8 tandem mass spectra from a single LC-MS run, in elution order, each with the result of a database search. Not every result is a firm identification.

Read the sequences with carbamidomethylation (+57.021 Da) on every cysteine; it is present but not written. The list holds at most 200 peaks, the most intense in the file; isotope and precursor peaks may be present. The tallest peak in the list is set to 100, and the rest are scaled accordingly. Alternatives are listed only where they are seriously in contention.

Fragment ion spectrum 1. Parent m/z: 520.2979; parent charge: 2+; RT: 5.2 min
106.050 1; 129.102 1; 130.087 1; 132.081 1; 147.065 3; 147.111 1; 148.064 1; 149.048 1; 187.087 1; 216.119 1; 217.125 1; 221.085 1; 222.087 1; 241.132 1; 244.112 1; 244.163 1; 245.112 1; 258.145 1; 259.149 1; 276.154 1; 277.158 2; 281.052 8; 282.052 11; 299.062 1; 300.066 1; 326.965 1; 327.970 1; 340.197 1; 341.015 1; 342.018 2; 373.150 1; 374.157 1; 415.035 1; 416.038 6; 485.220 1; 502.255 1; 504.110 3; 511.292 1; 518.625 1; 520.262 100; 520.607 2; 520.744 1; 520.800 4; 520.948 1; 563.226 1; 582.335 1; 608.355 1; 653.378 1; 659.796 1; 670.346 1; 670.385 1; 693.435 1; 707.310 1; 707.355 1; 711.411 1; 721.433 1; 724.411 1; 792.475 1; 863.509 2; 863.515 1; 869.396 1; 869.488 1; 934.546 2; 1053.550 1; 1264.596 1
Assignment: RKPEPIAAAS [fairly high]
Molecular formula: C45H78N14O14
Neutral mass: 1038.581 Da
Residues whose order the peaks leave open: R1-E4
Matched peaks: 106.050 -> y(1); 511.292 -> b(4); 608.355 -> b(5); 721.433 -> b(6); 792.475 -> b(7); 863.509 -> b(8); 934.546 -> b(9)

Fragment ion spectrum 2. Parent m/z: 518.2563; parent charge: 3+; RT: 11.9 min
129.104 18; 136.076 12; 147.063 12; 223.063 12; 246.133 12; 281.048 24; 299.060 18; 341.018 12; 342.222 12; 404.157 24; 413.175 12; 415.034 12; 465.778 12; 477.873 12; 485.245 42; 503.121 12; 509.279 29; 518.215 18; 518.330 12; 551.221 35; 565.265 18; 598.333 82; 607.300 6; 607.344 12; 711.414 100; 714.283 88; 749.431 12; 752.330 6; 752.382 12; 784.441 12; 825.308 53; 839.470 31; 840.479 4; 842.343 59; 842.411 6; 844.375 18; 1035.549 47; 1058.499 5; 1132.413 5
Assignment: ARQELIQYCESR [fairly high]
Molecular formula: C64H105N21O22S
Neutral mass: 1551.747 Da
Residues whose order the peaks leave open: A1-E4, C9-R12
Matched peaks: 136.076 -> Y immonium; 485.245 -> b(4); 551.221 -> y(4); 598.333 -> b(5); 711.414 -> b(6); 714.283 -> y(5); 825.308 -> y(6)-NH3; 839.470 -> b(7); 840.479 -> b(7) iso1; 842.343 -> y(6)

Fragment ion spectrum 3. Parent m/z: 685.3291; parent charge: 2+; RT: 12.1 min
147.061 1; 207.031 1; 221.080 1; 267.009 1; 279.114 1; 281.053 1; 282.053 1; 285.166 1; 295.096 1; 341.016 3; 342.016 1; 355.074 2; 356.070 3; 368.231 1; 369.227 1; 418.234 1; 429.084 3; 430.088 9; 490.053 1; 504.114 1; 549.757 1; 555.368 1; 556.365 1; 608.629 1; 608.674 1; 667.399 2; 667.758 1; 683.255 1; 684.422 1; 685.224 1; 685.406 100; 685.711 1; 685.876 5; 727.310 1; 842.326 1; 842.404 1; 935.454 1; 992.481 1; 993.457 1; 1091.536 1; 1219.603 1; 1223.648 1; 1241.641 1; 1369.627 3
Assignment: MFVGYEDKPQR [fairly high]
Molecular formula: C61H92N16O18S
Neutral mass: 1368.644 Da
Residues whose order the peaks leave open: M1-F2, Y5-E6, K8-R11
Matched peaks: 279.114 -> b(2); 285.166 -> y(2)-H2O; 727.310 -> b(6); 842.326 -> b(7); 935.454 -> y(7); 992.481 -> y(8); 1091.536 -> y(9)

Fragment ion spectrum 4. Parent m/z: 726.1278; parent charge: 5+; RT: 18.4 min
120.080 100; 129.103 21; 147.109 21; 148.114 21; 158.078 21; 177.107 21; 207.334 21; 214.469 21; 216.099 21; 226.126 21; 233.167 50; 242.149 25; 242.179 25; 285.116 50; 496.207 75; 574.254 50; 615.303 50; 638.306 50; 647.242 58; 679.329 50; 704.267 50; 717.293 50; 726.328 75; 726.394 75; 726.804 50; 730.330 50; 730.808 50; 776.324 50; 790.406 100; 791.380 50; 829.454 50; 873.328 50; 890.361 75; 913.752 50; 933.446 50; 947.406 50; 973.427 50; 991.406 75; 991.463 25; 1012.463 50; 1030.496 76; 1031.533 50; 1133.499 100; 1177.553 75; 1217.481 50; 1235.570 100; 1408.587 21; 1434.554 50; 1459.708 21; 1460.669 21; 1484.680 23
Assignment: NTYHGSTETPADLKDFNEFPQADEESSEDKPK [low]
Neutral mass: 3625.603 Da
Matched peaks: 120.080 -> F immonium; 129.103 -> y(1)-H2O; 216.099 -> b(2); 496.207 -> b(9)^2; 730.330 -> y(13)^2; 873.328 -> b(8)-NH3; 890.361 -> b(8); 991.406 -> b(9)

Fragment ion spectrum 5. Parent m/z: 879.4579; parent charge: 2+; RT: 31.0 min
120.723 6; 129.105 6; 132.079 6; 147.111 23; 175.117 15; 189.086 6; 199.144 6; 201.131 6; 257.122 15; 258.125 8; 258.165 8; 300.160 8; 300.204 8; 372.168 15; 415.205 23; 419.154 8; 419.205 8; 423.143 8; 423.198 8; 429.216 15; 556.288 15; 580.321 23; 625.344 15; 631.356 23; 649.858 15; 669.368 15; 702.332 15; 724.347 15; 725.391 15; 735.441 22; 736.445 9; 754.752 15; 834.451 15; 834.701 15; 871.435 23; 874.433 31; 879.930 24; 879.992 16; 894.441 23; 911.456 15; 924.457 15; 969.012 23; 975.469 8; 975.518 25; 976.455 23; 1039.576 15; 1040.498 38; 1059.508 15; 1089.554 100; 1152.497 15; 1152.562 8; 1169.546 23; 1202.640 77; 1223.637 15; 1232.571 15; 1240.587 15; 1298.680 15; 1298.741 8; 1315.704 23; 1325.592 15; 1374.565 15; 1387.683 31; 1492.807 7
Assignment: ANAWLLNTGWVGASAAR [fairly high]
Molecular formula: C79H120N24O22
Neutral mass: 1756.901 Da
Residues whose order the peaks leave open: A1-A3, T8-W10, V11-A16
Matched peaks: 175.117 -> y(1); 257.122 -> b(3); 372.168 -> NAW internal; 429.216 -> y(9)-NH3^2; 556.288 -> b(5); 631.356 -> y(7); 649.858 -> y(13)-NH3^2; 669.368 -> b(6); 924.457 -> b(9)-NH3; 975.518 -> y(10); 1089.554 -> y(11); 1202.640 -> y(12); 1298.680 -> y(13)-NH3; 1315.704 -> y(13)

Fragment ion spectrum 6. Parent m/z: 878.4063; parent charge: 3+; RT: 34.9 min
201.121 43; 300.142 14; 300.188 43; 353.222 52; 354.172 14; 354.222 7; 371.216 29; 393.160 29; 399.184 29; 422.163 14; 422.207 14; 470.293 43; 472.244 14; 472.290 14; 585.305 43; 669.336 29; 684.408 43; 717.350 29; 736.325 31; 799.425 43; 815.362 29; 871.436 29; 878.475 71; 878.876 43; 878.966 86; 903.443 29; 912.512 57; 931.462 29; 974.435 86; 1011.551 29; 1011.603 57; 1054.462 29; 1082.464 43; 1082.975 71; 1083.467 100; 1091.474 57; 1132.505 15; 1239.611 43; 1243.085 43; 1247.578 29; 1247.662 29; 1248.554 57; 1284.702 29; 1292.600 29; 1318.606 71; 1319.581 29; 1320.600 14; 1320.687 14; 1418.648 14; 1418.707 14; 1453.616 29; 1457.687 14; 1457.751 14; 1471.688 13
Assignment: AVSLVGCPWDMVAGVSHMGSSWSGR [low]
Neutral mass: 2632.197 Da
Matched peaks: 353.222 -> b(4)-H2O; 354.222 -> b(4)-H2O iso1; 470.293 -> b(5); 669.336 -> b(7)-H2O; 736.325 -> y(7); 1082.464 -> y(20)^2; 1082.975 -> y(20)^2 iso1; 1091.474 -> y(10); 1247.578 -> y(12); 1318.606 -> y(13)

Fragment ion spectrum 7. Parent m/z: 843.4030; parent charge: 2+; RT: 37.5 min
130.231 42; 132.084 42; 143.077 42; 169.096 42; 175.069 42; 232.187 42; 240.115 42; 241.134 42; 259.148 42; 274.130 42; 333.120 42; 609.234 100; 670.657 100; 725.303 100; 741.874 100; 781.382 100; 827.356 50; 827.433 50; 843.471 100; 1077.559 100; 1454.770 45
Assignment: GQM(+15.99)EFQELINFWK [low]
Neutral mass: 1684.791 Da
Matched peaks: 333.120 -> b(3); 609.234 -> b(5); 1077.559 -> y(8)

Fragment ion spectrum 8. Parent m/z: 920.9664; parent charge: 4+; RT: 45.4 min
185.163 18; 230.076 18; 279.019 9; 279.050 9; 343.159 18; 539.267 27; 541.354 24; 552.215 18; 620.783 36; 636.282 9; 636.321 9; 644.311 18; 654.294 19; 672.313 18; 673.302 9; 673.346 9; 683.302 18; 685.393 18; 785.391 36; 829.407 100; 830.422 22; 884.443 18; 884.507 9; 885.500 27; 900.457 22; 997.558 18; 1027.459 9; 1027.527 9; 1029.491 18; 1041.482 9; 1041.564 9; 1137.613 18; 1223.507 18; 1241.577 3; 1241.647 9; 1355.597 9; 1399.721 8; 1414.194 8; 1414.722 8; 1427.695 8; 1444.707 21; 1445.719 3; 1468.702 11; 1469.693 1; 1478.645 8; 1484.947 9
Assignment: DGGLDTLLVLTGIETEESLKQLDPNEAPTYYASK [fairly high]
Molecular formula: C162H258N38O59
Neutral mass: 3679.836 Da
Residues whose order the peaks leave open: D1-G3, D5-T6, V9-L10, T11-E16, E17-Q21, P24-N25, P28-K34
Matched peaks: 230.076 -> b(3); 343.159 -> b(4); 620.783 -> y(11)^2; 672.313 -> b(7); 683.302 -> PTYYAS internal; 785.391 -> b(8); 829.407 -> y(7); 900.457 -> y(8); 997.558 -> b(10); 1027.527 -> y(18)^2; 1029.491 -> y(9); 1041.564 -> y(28)^3; 1137.613 -> b(12)-H2O; 1355.597 -> y(12); 1468.702 -> y(13)

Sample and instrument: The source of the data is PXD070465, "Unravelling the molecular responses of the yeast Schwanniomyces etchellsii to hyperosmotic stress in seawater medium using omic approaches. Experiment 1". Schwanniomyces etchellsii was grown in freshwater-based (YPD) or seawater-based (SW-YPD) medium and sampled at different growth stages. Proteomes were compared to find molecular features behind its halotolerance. Experimental condition: organism: Schwanniomyces etchellsii; strain: CECT 11406; material: yeast cells. The digest was prepared with trypsin. Measurements were performed with TripleTOF 6600+ as the instrument.